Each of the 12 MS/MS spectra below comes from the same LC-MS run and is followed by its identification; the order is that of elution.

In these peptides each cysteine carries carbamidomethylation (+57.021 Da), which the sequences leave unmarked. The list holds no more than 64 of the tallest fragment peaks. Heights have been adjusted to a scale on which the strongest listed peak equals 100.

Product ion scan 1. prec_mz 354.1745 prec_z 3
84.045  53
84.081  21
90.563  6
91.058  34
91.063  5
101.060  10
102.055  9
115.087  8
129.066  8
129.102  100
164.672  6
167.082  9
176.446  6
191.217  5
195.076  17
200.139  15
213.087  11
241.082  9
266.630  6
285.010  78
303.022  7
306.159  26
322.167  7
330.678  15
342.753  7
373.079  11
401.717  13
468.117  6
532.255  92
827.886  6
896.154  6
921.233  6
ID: EEAAKPEMR - confident
Calculated mass: 1059.5019 Da
Assignments: y4 at 532.26, E-H2O immonium at 84.05, y2 at 306.16, K-NH3 immonium at 84.08, y5^2 at 330.68, y7^2 at 401.72, a1 at 102.06, b2-H2O at 241.08, y5-NH3^2 at 322.17, y4^2 at 266.63

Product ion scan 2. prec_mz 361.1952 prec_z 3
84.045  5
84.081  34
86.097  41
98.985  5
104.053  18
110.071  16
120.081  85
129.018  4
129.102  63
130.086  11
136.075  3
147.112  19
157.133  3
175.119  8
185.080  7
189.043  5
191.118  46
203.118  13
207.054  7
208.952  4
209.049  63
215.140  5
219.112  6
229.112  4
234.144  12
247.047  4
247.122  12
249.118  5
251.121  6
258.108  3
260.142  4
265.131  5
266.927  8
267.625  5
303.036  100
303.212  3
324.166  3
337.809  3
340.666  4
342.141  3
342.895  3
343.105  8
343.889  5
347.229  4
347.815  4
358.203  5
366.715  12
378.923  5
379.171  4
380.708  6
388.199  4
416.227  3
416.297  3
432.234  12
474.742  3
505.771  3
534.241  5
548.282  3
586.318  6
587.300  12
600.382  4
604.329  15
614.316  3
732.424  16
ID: AFMKQELSK - confident
Calculated mass: 1080.5638 Da
Assignments: F immonium at 120.08, y1-H2O at 129.10, a2 at 191.12, L/I immonium at 86.10, K-NH3 immonium at 84.08, y1 at 147.11, M immonium at 104.05, y6 at 732.42, y5 at 604.33, y7^2 at 432.23, y2 at 234.14, y5-NH3 at 587.30, y6^2 at 366.72, y1-NH3 at 130.09, b2 at 219.11, y5-H2O at 586.32, E-H2O immonium at 84.05, y6-NH3^2 at 358.20, int MKQ at 388.20, y3 at 347.23, int MK at 260.14, y8^2 at 505.77, int QE at 258.11

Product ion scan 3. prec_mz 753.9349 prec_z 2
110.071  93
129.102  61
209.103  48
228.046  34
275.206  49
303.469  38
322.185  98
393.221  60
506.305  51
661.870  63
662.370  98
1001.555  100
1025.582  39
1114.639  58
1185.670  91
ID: LAHAILDQQLEKK - fairly confident
Calculated mass: 1505.8566 Da
Assignments: y8 at 1001.56, b3 at 322.19, y11^2 13C at 662.37, H immonium at 110.07, y10 at 1185.67, y11^2 at 661.87, y1-H2O at 129.10, b4 at 393.22, y9 at 1114.64, b5 at 506.31, y2 at 275.21, int AH at 209.10

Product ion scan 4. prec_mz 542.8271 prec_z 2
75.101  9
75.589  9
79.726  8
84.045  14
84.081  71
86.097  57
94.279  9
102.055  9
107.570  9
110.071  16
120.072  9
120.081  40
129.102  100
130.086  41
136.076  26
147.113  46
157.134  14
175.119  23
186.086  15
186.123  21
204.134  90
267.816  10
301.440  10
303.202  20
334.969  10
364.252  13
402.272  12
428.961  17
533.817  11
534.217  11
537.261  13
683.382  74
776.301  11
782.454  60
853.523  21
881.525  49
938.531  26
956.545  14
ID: ALNRLDVVGK - fairly confident
Calculated mass: 1083.6400 Da
Assignments: y1-H2O at 129.10, y2 at 204.13, b6 at 683.38, K-NH3 immonium at 84.08, b7 at 782.45, L/I immonium at 86.10, b8 at 881.53, y1 at 147.11, y1-NH3 at 130.09, b9 at 938.53, y2-H2O at 186.12, a8 at 853.52, y3 at 303.20, a2 at 157.13, y4 at 402.27, precursor-H2O^2 at 533.82

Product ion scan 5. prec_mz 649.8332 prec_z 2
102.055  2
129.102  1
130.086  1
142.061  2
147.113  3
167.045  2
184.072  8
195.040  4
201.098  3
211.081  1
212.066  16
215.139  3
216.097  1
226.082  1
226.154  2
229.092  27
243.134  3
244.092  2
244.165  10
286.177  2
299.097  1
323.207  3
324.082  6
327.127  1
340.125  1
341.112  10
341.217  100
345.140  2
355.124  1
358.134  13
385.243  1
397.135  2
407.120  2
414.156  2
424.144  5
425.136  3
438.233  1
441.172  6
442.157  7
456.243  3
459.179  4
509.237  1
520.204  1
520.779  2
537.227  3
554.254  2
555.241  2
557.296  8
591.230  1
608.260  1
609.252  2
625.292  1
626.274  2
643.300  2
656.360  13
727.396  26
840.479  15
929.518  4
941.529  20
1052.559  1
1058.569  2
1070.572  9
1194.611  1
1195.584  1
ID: NNETLAVTDPPK - confident
Calculated mass: 1297.6514 Da
Assignments: y3 at 341.22, b2 at 229.09, y7 at 727.40, y9 at 941.53, b2-NH3 at 212.07, y8 at 840.48, b3 at 358.13, y6 at 656.36, y2 at 244.17, b3-NH3 at 341.11, y10 at 1070.57, y5 at 557.30, b4-NH3 at 442.16, b4-H2O at 441.17, b4 at 459.18, y1 at 147.11, int TL at 215.14, y3-H2O at 323.21, a2 at 201.10, y4 at 456.24, b5-H2O at 554.25, int NET at 345.14, y2-H2O at 226.15, b5-NH3 at 555.24, int NE at 244.09, int TLA at 286.18, E immonium at 102.06, b6-NH3 at 626.27, b6 at 643.30, y1-H2O at 129.10, int TLAV at 385.24, int NET-H2O at 327.13, y10-H2O at 1052.56, b3-H2O at 340.13, y4-H2O at 438.23, b2-H2O at 211.08, b6-H2O at 625.29, int NE-CO at 216.10, int NE-H2O at 226.08, y1-NH3 at 130.09

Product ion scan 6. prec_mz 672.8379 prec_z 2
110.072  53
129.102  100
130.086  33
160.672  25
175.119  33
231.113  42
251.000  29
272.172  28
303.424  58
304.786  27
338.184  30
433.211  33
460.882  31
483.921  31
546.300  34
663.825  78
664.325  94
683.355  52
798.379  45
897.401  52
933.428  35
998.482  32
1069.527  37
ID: QFASLDHLSNGR - confident
Calculated mass: 1343.6582 Da
Assignments: precursor-NH3^2 at 664.33, precursor-H2O^2 at 663.83, H immonium at 110.07, y6 at 683.36, y7 at 798.38, y10 at 1069.53, y5 at 546.30, y4 at 433.21, y1 at 175.12, y9 at 998.48

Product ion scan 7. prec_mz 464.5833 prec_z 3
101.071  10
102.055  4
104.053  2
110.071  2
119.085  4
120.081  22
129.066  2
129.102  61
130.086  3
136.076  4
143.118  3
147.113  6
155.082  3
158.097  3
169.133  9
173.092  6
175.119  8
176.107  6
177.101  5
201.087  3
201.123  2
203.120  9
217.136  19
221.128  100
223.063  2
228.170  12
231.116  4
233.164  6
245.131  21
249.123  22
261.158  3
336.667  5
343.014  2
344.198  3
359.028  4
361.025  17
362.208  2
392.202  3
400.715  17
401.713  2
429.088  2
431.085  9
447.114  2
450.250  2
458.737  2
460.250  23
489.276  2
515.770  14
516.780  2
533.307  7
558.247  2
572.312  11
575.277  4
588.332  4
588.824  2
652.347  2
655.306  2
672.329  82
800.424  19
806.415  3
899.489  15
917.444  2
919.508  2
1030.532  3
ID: TFIMVKPDGVER - confident
Calculated mass: 1390.7279 Da
Assignments: a2 at 221.13, y6 at 672.33, y4 at 460.25, b2 at 249.12, F immonium at 120.08, int IM at 245.13, y7 at 800.42, int IM-CO at 217.14, y7^2 at 400.72, y8 at 899.49, y9^2 at 515.77, int VK at 228.17, y10^2 at 572.31, int MV-CO at 203.12, y1 at 175.12, int FI-CO at 233.16, y6^2 at 336.67, y5 at 575.28, E immonium at 102.06, int MV at 231.12, int FI at 261.16, y7-NH3^2 at 392.20, b3-H2O at 344.20, y9 at 1030.53, M immonium at 104.05, y8^2 at 450.25, y6-NH3 at 655.31, b3 at 362.21, y5-NH3 at 558.25

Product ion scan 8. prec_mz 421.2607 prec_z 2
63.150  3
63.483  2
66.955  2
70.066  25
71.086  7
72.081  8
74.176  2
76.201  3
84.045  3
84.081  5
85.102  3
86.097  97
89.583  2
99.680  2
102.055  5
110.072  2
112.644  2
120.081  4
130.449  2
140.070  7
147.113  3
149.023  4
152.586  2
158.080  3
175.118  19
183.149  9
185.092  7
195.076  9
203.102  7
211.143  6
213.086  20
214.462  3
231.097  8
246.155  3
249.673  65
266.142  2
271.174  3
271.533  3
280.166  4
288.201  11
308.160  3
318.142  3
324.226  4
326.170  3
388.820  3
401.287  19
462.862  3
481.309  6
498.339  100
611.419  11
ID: ETLPLLR - confident
Calculated mass: 840.5069 Da
Assignments: y4 at 498.34, L/I immonium at 86.10, y4^2 at 249.67, P immonium at 70.07, b2-H2O at 213.09, y3 at 401.29, y1 at 175.12, y2 at 288.20, y5 at 611.42, int LP-CO at 183.15, b2 at 231.10, a2 at 203.10, int LP at 211.14, y4-NH3 at 481.31, a1 at 102.06, int LPL at 324.23, b3-H2O at 326.17, E-H2O immonium at 84.05, y2-NH3 at 271.17

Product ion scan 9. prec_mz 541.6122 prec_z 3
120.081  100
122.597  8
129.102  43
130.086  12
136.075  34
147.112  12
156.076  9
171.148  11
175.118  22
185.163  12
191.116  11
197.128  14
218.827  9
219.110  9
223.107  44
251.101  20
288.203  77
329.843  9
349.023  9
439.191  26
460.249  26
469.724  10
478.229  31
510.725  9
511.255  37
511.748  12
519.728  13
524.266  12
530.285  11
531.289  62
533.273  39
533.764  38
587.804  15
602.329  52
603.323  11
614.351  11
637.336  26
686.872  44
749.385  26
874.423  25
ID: METKVDGIFAAGDIR - fairly confident
Calculated mass: 1621.8134 Da
Assignments: F immonium at 120.08, y2 at 288.20, y5 at 531.29, y6 at 602.33, b9^2 at 511.26, y7 at 749.39, y4 at 460.25, b8 at 874.42, y1 at 175.12

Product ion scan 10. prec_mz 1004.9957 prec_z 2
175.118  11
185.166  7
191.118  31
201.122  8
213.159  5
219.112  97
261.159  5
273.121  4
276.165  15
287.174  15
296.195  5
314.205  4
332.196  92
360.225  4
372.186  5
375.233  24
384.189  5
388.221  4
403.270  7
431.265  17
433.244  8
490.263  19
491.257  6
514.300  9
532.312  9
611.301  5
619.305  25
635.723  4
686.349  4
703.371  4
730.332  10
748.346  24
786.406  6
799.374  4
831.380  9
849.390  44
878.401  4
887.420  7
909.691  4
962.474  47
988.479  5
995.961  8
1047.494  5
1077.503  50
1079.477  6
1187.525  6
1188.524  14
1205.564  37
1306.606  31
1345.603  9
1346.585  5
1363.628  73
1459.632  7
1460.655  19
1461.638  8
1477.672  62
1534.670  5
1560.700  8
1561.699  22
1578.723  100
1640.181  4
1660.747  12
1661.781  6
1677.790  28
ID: AFIVTNGTQDLTEEDVTR - confident
Calculated mass: 2007.9749 Da
Assignments: y14 at 1578.72, b2 at 219.11, b3 at 332.20, y12 at 1363.63, y13 at 1477.67, y9 at 1077.50, y8 at 962.47, y7 at 849.39, y10 at 1205.56, y11 at 1306.61, a2 at 191.12, y15 at 1677.79, y5 at 619.31, y6 at 748.35, y3 at 375.23, y14-NH3 at 1561.70, y4 at 490.26, y13-NH3 at 1460.66, b4 at 431.27, y2 at 276.17, y10-NH3 at 1188.52, y15-NH3 at 1660.75, y1 at 175.12, y6-H2O at 730.33, b5-H2O at 514.30, y7-H2O at 831.38, b5 at 532.31, y14-H2O at 1560.70, int VT at 201.12, a4 at 403.27, int IV-CO at 185.17, y16-NH3^2 at 887.42, b8-H2O at 786.41, int IV at 213.16, int FI at 261.16, int VTNG at 372.19, int IVT-H2O at 296.20, int TNG at 273.12, b7-NH3 at 686.35, int IVT at 314.21, int FIV at 360.23, b7 at 703.37

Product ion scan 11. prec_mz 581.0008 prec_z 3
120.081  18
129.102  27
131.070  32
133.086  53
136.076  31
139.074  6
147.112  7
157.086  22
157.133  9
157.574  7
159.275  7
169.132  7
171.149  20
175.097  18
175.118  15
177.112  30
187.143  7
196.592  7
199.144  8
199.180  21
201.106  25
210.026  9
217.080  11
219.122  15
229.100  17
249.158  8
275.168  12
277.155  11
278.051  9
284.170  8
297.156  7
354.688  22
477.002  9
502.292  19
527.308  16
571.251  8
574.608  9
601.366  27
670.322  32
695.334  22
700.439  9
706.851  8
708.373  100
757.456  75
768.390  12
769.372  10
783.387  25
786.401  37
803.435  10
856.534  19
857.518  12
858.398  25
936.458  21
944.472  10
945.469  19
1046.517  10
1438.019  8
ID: VVSNVSEAVVGVVNIQK - confident
Calculated mass: 1739.9781 Da
Assignments: y7 at 757.46, b8 at 786.40, y5 at 601.37, y1-H2O at 129.10, a2 at 171.15, y4 at 502.29, y8 at 856.53, b8-H2O at 768.39, y2 at 275.17, b8-NH3 at 769.37, y6 at 700.44, b2 at 199.14, y1 at 147.11

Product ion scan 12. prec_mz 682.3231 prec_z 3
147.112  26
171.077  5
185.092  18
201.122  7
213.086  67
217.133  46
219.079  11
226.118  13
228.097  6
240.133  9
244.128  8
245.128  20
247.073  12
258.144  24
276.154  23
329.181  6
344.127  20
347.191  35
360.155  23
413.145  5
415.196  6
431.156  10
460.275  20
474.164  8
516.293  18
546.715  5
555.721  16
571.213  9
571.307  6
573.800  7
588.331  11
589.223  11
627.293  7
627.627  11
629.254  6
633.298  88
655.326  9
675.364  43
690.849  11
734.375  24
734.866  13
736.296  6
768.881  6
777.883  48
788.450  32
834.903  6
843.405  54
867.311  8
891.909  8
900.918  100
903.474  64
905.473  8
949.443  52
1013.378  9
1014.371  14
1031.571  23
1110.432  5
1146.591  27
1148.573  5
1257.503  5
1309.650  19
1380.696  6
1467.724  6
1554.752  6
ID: FPDMSSAYDKDLSQLAEK - confident
Calculated mass: 2043.9459 Da
Assignments: y16^2 at 900.92, y17^3 at 633.30, int PD at 213.09, y8 at 903.47, y15^2 at 843.41, y17^2 at 949.44, y14^2 at 777.88, a2 at 217.13, y6 at 675.36, y3 at 347.19, y7 at 788.45, y10 at 1146.59, y1 at 147.11, y2-H2O at 258.14, y13^2 at 734.38, y2 at 276.15, b3 at 360.16, y9 at 1031.57, int PDM at 344.13, y4 at 460.28, b2 at 245.13, y11 at 1309.65, int PD-CO at 185.09, y9^2 at 516.29, b9 at 1014.37, int DM at 247.07, int MS at 219.08, y12^2 at 690.85, int PDMSSA at 589.22, y5 at 588.33, int PDMS at 431.16, y11^2 at 655.33, int DK at 244.13, y16-H2O^2 at 891.91, y10^2 at 573.80, int LS at 201.12, y13 at 1467.72, y14 at 1554.75, y14-H2O^2 at 768.88, y3-H2O at 329.18, y12 at 1380.70, b11^2 at 629.25, y5-NH3 at 571.31, b7 at 736.30, b11 at 1257.50

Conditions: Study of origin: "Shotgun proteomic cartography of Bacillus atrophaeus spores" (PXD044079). The material is from Bacillus atrophaeus ATCC 9372. Spore proteins briefly migrated on SDS-PAGE, excised as a single band, trypsin digested, and analysed by LC-MS/MS on a Q Exactive HF. The sample: strain: ATCC 9372; material: spores; extract: SDS-PAGE single band, trypsin digest. The digesting enzyme was trypsin. Instrument: Q Exactive HF.